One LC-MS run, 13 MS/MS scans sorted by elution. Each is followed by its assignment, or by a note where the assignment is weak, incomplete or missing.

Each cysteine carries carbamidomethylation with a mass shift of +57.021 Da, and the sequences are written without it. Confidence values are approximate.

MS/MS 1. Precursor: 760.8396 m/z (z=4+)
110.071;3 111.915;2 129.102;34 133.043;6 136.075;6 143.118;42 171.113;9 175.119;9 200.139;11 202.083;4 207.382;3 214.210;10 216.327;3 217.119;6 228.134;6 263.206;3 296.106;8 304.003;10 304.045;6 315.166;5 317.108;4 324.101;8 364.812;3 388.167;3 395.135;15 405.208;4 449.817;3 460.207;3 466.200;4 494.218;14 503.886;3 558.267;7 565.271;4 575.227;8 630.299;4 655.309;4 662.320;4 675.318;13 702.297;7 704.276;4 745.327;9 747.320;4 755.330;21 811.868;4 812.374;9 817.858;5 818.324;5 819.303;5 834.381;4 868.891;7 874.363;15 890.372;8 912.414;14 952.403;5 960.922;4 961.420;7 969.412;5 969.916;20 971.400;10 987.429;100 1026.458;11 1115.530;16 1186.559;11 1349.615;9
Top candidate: GLGCKNDENLDSNLCYAKPTSCHTER at M+1 - 0.98
Mods: only the fixed ones; Formula: C122H195N39O46S3; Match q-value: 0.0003
Labelled peaks: 110.071 imm H, 133.043 imm C(cam), 136.075 imm Y, 143.118 a2, 171.113 b2, 175.119 y1, 200.139 a3, 202.083 SN internal, 228.134 b3, 296.106 CY-CO internal, 315.166 SNL internal, 317.108 DSN internal, 324.101 CY internal, 388.167 b4, 395.135 CYA internal, 405.208 y3, 494.218 y8²⁺, 503.886 y12³⁺, 558.267 y9²⁺, 630.299 b6, 675.318 y11²⁺, 702.297 y5, 745.327 b7, 755.330 y12²⁺, 811.868 y13²⁺, 812.374 y13²⁺ iso1, 868.891 y14²⁺, 874.363 b8, 890.372 y7, 912.414 y15²⁺, 960.922 y16-H2O²⁺, 961.420 y16-NH3²⁺, 969.412 y8-H2O, 969.916 y16²⁺, 971.400 b9-NH3, 987.429 y8, 1026.458 y17²⁺, 1115.530 y9, 1186.559 y10, 1349.615 y11

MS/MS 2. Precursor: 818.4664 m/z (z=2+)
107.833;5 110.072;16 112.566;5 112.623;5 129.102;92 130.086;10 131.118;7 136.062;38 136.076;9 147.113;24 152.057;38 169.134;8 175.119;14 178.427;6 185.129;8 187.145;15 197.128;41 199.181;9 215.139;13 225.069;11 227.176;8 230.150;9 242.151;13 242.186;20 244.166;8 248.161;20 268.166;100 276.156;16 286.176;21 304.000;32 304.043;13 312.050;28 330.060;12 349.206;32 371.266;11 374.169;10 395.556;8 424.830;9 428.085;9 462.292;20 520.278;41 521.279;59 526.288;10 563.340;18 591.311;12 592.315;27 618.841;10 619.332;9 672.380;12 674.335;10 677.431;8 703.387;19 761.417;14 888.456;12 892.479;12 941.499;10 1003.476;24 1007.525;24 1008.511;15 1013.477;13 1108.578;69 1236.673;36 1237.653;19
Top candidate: ITALKTDSELTLTTK at M+1 - 0.99
Mods: none; Formula: C71H127N17O26; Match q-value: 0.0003
Labelled peaks: 129.102 y1-H2O, 130.086 y1-NH3, 147.113 y1, 187.145 a2, 197.128 b2-H2O, 215.139 b2, 230.150 y2-H2O, 248.161 y2, 268.166 b3-H2O, 286.176 b3, 349.206 y3, 462.292 y4, 563.340 y5, 618.841 y11²⁺, 761.417 y14²⁺, 941.499 b9-H2O, 1007.525 y9, 1108.578 y10, 1236.673 y11

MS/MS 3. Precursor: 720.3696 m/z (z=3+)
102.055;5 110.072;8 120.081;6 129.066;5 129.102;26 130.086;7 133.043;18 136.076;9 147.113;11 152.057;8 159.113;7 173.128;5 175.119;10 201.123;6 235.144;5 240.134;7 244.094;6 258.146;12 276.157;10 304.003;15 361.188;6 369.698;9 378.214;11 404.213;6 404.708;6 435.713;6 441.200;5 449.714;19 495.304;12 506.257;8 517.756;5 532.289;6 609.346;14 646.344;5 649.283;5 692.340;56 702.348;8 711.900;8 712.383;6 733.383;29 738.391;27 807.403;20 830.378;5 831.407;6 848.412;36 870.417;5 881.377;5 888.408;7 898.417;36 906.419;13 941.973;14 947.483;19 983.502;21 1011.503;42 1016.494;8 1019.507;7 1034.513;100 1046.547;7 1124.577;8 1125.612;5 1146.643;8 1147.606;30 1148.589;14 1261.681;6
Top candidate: GRAPINECLISVDSVRDEK at M+1 - 0.99
Mods: only the fixed ones; Formula: C89H152N28O32S; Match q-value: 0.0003; Organism: Helicobacter cinaedi
Labelled peaks: 102.055 imm E, 129.102 y1-H2O, 130.086 y1-NH3, 133.043 imm C(cam), 147.113 y1, 173.128 IS-CO internal, 201.123 IS internal, 244.094 NE internal, 258.146 y2-H2O, 276.157 y2, 361.188 b7-NH3²⁺, 369.698 b7²⁺, 441.200 b8-NH3²⁺, 449.714 b8²⁺, 495.304 b5, 506.257 b9²⁺, 517.756 y9²⁺, 609.346 b6, 646.344 y5, 702.348 y12-NH3²⁺, 733.383 y6, 738.391 b7, 848.412 y7, 898.417 b8, 941.973 b17²⁺, 947.483 y8, 1011.503 b9, 1016.494 y9-H2O, 1034.513 y9, 1124.577 b10, 1147.606 y10

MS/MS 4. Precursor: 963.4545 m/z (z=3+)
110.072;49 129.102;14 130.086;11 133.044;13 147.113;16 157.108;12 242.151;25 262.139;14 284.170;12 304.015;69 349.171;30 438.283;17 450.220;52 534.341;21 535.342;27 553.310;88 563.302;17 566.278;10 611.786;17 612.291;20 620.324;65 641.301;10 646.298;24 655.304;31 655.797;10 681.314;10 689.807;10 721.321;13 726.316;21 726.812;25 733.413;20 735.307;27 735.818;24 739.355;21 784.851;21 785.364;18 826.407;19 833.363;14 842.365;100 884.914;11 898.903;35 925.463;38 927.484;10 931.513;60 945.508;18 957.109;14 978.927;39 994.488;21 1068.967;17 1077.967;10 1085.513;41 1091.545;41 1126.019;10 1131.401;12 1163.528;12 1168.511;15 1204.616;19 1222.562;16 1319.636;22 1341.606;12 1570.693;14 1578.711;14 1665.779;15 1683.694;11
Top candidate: RPLAN(deam)GESVCHSCVDICPTIGITSDK at M+1 - 0.90
Mods: deamidation on N5; Formula: C118H195N35O43S3; Organism: Helicobacter cinaedi
Labelled peaks: 110.072 imm H, 129.102 y1-H2O, 130.086 y1-NH3, 133.044 imm C(cam), 147.113 y1, 262.139 y2, 349.171 y3, 438.283 b4, 450.220 y4, 553.310 b5, 563.302 y5, 611.786 b11²⁺, 612.291 b11²⁺ iso1, 620.324 y6, 646.298 b12-H2O²⁺, 655.304 b12²⁺, 726.316 b13-H2O²⁺, 726.812 b13-NH3²⁺, 733.413 y7, 735.307 b13²⁺, 784.851 b14²⁺, 826.407 b8, 833.363 b15-H2O²⁺, 842.365 b15²⁺, 898.903 b16²⁺, 925.463 b9, 931.513 y9, 957.109 precursor-H2O³⁺, 978.927 b17²⁺, 1068.967 b19-H2O²⁺, 1077.967 b19²⁺, 1085.513 b10, 1091.545 y10, 1126.019 b20-NH3²⁺, 1204.616 y11, 1222.562 b11, 1319.636 y12, 1665.779 y15, 1683.694 b15

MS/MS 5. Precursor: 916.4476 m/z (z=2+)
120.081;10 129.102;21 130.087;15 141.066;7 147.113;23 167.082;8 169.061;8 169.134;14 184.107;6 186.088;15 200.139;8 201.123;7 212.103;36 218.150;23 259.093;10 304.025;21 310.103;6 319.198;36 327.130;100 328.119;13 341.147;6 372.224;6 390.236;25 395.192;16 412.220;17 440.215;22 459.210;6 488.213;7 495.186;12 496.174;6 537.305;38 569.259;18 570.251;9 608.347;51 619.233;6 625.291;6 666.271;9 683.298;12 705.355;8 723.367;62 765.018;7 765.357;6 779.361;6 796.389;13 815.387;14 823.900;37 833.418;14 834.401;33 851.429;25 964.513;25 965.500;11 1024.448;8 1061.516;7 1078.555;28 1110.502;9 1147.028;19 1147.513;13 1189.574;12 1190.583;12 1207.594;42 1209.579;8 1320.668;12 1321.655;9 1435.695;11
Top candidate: ANPNDIENLQN(deam)AFATAK - 0.99
Mods: deamidation on N11; Formula: C78H122N22O29; Organism: Helicobacter cinaedi
Labelled peaks: 120.081 imm F, 129.102 y1-H2O, 130.087 y1-NH3, 147.113 y1, 169.061 b2-NH3, 184.107 NP-CO internal, 186.088 b2, 200.139 y2-H2O, 201.123 y2-NH3, 212.103 NP internal, 218.150 y2, 319.198 y3, 327.130 PND internal, 372.224 y4-H2O, 390.236 y4, 440.215 PNDI internal, 495.186 b5-NH3, 537.305 y5, 569.259 PNDIE internal, 608.347 y6, 625.291 b6, 683.298 PNDIEN internal, 705.355 y7-H2O, 723.367 y7, 815.387 y15-NH3²⁺, 823.900 y15²⁺, 833.418 y8-H2O, 834.401 y8-NH3, 851.429 y8, 964.513 y9, 1061.516 y10-NH3, 1078.555 y10, 1189.574 y11-H2O, 1190.583 y11-NH3, 1207.594 y11, 1320.668 y12, 1435.695 y13

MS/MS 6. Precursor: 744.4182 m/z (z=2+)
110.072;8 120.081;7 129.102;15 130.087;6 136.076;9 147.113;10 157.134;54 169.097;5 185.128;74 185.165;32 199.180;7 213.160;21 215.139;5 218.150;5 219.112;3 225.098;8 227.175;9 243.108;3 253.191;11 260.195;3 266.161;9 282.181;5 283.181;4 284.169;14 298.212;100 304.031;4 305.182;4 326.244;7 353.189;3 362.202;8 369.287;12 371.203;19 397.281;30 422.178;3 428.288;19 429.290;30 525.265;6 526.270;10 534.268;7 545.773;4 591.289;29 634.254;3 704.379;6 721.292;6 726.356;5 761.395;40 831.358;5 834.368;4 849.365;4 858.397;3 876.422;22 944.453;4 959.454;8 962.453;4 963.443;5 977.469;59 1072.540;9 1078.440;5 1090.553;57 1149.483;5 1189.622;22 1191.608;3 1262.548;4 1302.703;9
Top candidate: AILVITDGIGYSHK at M+1 - 0.99
Mods: none; Formula: C68H111N17O20; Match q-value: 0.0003; Organism: Helicobacter cinaedi
Labelled peaks: 110.072 imm H, 129.102 y1-H2O, 130.087 y1-NH3, 136.076 imm Y, 147.113 y1, 157.134 a2, 185.128 b2, 185.165 LV-CO internal, 199.180 IL-CO internal, 213.160 LV internal, 215.139 IT internal, 225.098 SH internal, 227.175 IL internal, 266.161 y2-H2O, 284.169 y2, 298.212 b3, 326.244 ILV internal, 353.189 y3-H2O, 369.287 a4, 371.203 y3, 397.281 b4, 534.268 y4, 591.289 y5, 704.379 y6, 761.395 y7, 876.422 y8, 959.454 y9-H2O, 977.469 y9, 1072.540 y10-H2O, 1090.553 y10, 1189.622 y11, 1302.703 y12

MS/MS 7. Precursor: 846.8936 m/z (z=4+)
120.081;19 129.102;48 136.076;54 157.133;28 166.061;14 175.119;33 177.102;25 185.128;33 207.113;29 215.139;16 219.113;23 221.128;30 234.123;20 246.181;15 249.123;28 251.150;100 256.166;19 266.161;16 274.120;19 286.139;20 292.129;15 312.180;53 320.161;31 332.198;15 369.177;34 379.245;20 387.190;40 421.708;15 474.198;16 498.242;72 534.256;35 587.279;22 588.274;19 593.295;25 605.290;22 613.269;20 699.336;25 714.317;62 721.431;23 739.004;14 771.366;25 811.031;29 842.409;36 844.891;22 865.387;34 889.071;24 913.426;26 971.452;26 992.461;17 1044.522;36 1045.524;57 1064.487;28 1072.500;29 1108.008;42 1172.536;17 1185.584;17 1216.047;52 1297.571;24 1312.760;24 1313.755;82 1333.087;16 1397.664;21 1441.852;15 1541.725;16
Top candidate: GDITFALAYSESGSGTHFGSPDITEKTDGEHR at M+2 - 0.99
Mods: none; Formula: C145H216N40O54; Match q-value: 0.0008; Organism: Helicobacter cinaedi
Labelled peaks: 120.081 imm F, 136.076 imm Y, 157.133 AL-CO internal, 175.119 y1, 185.128 AL internal, 215.139 IT internal, 219.113 FA internal, 221.128 TF-CO internal, 249.123 TF internal, 256.166 ALA internal, 274.120 FGS-H2O internal, 286.139 b3, 292.129 FGS internal, 312.180 y2, 320.161 TFA internal, 332.198 FAL internal, 369.177 b4-H2O, 387.190 b4, 421.708 y7²⁺, 498.242 y4, 534.256 b5, 587.279 b6-H2O, 593.295 y10²⁺, 605.290 b6, 613.269 y5, 699.336 y12²⁺, 714.317 y6, 739.004 y21³⁺, 771.366 y14²⁺, 811.031 y23³⁺, 842.409 y7, 844.891 y15²⁺, 865.387 y24³⁺, 889.071 y25³⁺, 913.426 y16²⁺, 971.452 y8, 992.461 y18²⁺, 1064.487 y20²⁺, 1072.500 y9, 1108.008 y21²⁺, 1172.536 y22²⁺, 1185.584 y10, 1216.047 y23²⁺, 1297.571 y24²⁺, 1333.087 y25²⁺, 1397.664 y12, 1541.725 y14

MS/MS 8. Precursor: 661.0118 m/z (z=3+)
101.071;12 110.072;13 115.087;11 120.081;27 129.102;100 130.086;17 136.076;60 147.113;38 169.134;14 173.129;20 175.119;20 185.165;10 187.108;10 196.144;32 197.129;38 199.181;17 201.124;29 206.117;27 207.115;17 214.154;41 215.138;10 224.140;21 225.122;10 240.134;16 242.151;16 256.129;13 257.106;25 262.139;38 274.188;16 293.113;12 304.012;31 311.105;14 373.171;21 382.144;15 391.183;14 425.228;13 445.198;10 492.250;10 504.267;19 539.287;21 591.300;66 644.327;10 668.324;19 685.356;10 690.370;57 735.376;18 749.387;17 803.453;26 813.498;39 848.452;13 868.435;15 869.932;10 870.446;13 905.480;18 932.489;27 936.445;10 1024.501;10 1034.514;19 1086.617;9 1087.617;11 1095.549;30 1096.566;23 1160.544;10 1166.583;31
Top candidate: QLLSDEKAYEIVSLEDK at M+1 - 0.99
Mods: none; Formula: C87H142N20O32; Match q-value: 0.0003; Organism: Helicobacter cinaedi
Labelled peaks: 101.071 a1, 129.102 y1-H2O, 130.086 y1-NH3, 136.076 imm Y, 147.113 y1, 173.129 LS-CO internal, 187.108 VS internal, 201.124 LS internal, 214.154 a2, 224.140 b2-H2O, 225.122 b2-NH3, 242.151 b2, 262.139 y2, 293.113 YE internal, 373.171 y3-H2O, 391.183 y3, 504.267 y4, 539.287 b5-H2O, 591.300 y5, 668.324 b6-H2O, 690.370 y6, 803.453 y7, 868.435 b8-NH3, 869.932 y15²⁺, 932.489 y8, 1095.549 y9, 1160.544 b10-NH3, 1166.583 y10

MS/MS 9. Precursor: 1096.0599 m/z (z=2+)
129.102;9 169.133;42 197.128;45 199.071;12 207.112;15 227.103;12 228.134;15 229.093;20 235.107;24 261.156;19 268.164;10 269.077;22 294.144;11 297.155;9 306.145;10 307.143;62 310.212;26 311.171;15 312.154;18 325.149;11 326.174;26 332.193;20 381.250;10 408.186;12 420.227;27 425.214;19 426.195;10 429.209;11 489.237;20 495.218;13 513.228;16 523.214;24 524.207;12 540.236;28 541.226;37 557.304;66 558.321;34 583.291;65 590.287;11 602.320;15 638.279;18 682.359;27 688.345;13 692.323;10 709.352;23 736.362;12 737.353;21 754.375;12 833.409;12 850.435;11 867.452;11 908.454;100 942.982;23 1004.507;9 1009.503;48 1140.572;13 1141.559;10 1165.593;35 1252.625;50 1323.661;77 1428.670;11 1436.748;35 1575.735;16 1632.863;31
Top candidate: ESINNPVIASGVTPEVYICK at M+1 - 0.99
Mods: only the fixed ones; Formula: C96H156N24O32S; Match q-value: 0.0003; Organism: Helicobacter cinaedi
Labelled peaks: 129.102 y1-H2O, 169.133 PV-CO internal, 197.128 PV internal, 199.071 b2-H2O, 227.103 PE internal, 228.134 IN internal, 229.093 NN internal, 307.143 y2, 310.212 PVI internal, 311.171 NPV internal, 312.154 b3-H2O, 381.250 PVIA internal, 420.227 y3, 425.214 NNPV internal, 426.195 b4-H2O, 429.209 SINN internal, 489.237 PEVY internal, 540.236 b5-H2O, 541.226 b5-NH3, 583.291 y4, 602.320 PEVYI internal, 638.279 b6-NH3, 682.359 y5, 736.362 b7-H2O, 737.353 b7-NH3, 754.375 b7, 850.435 b8-NH3, 867.452 b8, 908.454 y7, 1009.503 y8, 1165.593 y10, 1252.625 y11, 1323.661 y12, 1436.748 y13, 1632.863 y15

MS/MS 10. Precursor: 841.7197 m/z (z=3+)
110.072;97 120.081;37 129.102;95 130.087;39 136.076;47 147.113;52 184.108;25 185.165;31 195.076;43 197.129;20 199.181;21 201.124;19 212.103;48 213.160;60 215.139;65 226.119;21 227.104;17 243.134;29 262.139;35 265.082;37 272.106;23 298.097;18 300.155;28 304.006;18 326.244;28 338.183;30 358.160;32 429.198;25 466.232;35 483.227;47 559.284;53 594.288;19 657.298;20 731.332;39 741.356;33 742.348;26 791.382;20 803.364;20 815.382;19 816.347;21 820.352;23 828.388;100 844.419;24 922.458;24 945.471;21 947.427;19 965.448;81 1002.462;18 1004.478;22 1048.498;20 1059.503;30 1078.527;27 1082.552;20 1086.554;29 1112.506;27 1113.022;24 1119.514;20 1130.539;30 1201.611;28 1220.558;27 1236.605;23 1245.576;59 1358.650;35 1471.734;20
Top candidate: NPSGYCHIDIESALHSFQGFDK at M+1 - 0.99
Mods: only the fixed ones; Formula: C111H160N30O36S; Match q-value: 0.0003; Organism: Helicobacter cinaedi
Labelled peaks: 110.072 imm H, 120.081 imm F, 129.102 y1-H2O, 130.087 y1-NH3, 136.076 imm Y, 147.113 y1, 184.108 a2, 195.076 b2-NH3, 212.103 b2, 215.139 IE-CO internal, 243.134 IE internal, 262.139 y2, 298.097 CH internal, 338.183 LHS internal, 358.160 DIE internal, 466.232 y4, 483.227 y8²⁺, 594.288 y5, 741.356 y6, 828.388 y7, 922.458 y16²⁺, 965.448 y8, 1002.462 y17²⁺, 1078.527 y9, 1112.506 y19²⁺, 1236.605 y11

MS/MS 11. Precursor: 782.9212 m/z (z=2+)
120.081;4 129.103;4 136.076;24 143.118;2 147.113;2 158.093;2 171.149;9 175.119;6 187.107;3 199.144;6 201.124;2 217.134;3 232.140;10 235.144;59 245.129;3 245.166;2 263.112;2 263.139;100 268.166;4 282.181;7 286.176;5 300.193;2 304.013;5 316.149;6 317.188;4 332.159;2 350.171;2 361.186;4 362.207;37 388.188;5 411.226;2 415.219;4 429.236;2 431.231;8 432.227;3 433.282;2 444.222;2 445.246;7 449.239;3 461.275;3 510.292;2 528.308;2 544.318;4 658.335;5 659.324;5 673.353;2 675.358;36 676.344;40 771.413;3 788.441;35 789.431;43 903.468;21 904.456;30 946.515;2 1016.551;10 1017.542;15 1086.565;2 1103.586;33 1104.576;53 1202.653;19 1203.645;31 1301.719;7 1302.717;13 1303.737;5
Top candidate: VYVVSLDLPFAQ(deam)GR - 0.99
Mods: deamidation on Q12; Formula: C73H113N17O21; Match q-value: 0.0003; Organism: Helicobacter cinaedi
Labelled peaks: 120.081 imm F, 136.076 imm Y, 158.093 y1-NH3, 171.149 VV-CO internal, 175.119 y1, 187.107 VS internal, 199.144 VV internal, 201.124 SL internal, 232.140 y2, 235.144 a2, 245.129 b2-H2O, 263.139 b2, 268.166 VVS-H2O internal, 282.181 VSL-H2O internal, 286.176 VVS internal, 300.193 VSL internal, 361.186 y3, 362.207 b3, 415.219 VSLD internal, 429.236 SLDL internal, 432.227 y4, 433.282 a4, 444.222 y8-NH3²⁺, 449.239 YVVS internal, 461.275 b4, 659.324 y6-NH3, 676.344 y6, 789.431 y7, 904.456 y8, 1017.542 y9, 1086.565 y10-H2O, 1104.576 y10, 1203.645 y11, 1302.717 y12

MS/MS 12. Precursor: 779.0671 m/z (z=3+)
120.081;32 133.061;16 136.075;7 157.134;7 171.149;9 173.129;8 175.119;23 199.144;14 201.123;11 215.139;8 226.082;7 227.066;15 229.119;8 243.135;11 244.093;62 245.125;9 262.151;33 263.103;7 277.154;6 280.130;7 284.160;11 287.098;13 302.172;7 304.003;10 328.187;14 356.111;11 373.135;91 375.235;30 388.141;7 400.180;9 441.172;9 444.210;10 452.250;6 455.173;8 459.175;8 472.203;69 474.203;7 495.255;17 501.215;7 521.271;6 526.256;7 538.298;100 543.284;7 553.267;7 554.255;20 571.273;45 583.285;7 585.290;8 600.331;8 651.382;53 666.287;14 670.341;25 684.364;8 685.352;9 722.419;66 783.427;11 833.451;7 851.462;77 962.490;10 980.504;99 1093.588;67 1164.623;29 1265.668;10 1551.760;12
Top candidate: DQEVVVLGGGDTALEEAIYLSR at M+1 - 0.99
Mods: none; Formula: C101H164N26O37; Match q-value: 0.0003; Organism: Helicobacter cinaedi
Labelled peaks: 136.075 imm Y, 171.149 VV-CO internal, 173.129 LS-CO internal, 175.119 y1, 199.144 VV internal, 201.123 LS internal, 215.139 LE-CO internal, 226.082 b2-H2O, 227.066 b2-NH3, 229.119 EV internal, 243.135 LE internal, 244.093 b2, 245.125 y2-NH3, 262.151 y2, 277.154 IY internal, 287.098 GGGD internal, 328.187 EVV internal, 356.111 b3-NH3, 373.135 b3, 375.235 y3, 444.210 a4, 455.173 b4-NH3, 472.203 b4, 521.271 y4-NH3, 538.298 y4, 553.267 b5-H2O, 571.273 b5, 651.382 y5, 670.341 b6, 722.419 y6, 783.427 b7, 833.451 y7-H2O, 851.462 y7, 962.490 y8-H2O, 980.504 y8, 1093.588 y9, 1164.623 y10, 1265.668 y11, 1551.760 y15

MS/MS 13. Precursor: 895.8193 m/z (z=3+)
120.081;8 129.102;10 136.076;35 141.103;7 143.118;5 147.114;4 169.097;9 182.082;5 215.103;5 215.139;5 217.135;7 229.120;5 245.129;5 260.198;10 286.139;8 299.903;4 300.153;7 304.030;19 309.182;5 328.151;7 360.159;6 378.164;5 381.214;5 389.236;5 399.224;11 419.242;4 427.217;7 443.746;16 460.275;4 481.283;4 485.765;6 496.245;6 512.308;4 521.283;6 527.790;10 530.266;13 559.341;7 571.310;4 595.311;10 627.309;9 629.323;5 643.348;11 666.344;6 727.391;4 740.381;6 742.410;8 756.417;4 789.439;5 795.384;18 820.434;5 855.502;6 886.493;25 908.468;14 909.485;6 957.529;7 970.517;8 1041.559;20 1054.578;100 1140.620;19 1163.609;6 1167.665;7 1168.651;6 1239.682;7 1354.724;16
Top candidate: N(deam)KGVQTLLDAVVDYLPAPTEVAEIK at M+1 - 0.80; alternatively NKGVQ(deam)TLLDAVVDYLPAPTEVAEIK at M+1 - 0.10
Organism: Helicobacter cinaedi
Labelled peaks, taking the likeliest candidate: 129.102 y1-H2O, 136.076 imm Y, 141.103 PA-CO internal, 147.114 y1, 169.097 PA internal, 215.103 VD internal, 215.139 TL internal, 229.120 LD internal, 260.198 y2, 286.139 DAV internal, 300.153 LDA internal, 328.151 PTE internal, 378.164 VDY internal, 389.236 y3, 399.224 LDAV internal, 419.242 b8-H2O²⁺, 427.217 PTEV internal, 443.746 y8²⁺, 460.275 y4, 485.765 b9²⁺, 521.283 b10²⁺, 527.790 y10²⁺, 559.341 y5, 595.311 PAPTEV internal, 629.323 b6, 742.410 b7, 789.439 y7, 855.502 b8, 886.493 y8, 957.529 y9, 970.517 b9, 1041.559 b10, 1054.578 y10, 1140.620 b11, 1167.665 y11, 1239.682 b12, 1354.724 b13

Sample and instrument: The origin of the sample is Helicobacter cinaedi CCUG 18818 = ATCC BAA-847. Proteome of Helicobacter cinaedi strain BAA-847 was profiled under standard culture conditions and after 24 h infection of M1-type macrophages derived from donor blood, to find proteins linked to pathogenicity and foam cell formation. Recorded for this sample: strain: ATCC BAA-847. Digestion protease: trypsin. Spectrometer: Q Exactive HF.